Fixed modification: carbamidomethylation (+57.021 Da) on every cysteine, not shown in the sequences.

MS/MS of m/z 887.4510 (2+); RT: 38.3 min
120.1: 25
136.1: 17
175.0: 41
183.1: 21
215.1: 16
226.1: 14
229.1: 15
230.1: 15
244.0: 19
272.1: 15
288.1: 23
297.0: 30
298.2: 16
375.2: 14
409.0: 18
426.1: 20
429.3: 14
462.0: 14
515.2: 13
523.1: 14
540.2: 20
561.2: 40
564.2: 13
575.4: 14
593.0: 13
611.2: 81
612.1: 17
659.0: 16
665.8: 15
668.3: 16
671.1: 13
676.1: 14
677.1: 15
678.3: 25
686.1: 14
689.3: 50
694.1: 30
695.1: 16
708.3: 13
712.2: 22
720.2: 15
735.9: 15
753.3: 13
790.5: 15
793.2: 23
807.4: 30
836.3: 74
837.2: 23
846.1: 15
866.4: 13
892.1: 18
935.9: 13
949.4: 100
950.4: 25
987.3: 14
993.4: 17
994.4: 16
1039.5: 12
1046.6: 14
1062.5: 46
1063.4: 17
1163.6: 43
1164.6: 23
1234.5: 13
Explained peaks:
175.0  y(1)+
288.1  y(2)+
561.2  y(4)+
689.3  y(5)+
836.3  y(6)+
949.4  y(7)+
1062.5  y(8)+
1163.6  y(9)+
1234.5  y(10)+
183.1  b(2)+
297.0  b(3)+
426.1  b(4)+
540.2  b(5)+
611.2  b(6)+
712.2  b(7)+
409.0  b(4)-NH3+
523.1  b(5)-NH3+
593.0  b(6)-H2O+
694.1  b(7)-H2O+
807.4  b(8)-H2O+
120.1  imm F
612.1  b(6)+ M+1
837.2  y(6)+ M+1
950.4  y(7)+ M+1
1063.4  y(8)+ M+1
1164.6  y(9)+ M+1
Call: [Gln->pyro-Glu]-QANENATLLFQCLIR
Confidence: firm
Mods: cyclisation to pyroglutamate on the N-terminus
Chemical formula: C77H124N22O24S
Theoretical neutral mass: 1772.8880 Da
Error: -0.3 ppm
Explained intensity: 60%
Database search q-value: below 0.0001
Stretches of unproven order: Q1-A2, C12-L13

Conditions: Organisms in this study: Drosophila melanogaster and Homo sapiens. Experimental condition: strain: S2. The proteins had been digested by trypsin. Spectra were acquired on Orbitrap Fusion. MS2 resolution: low (0.5 m/z tolerance).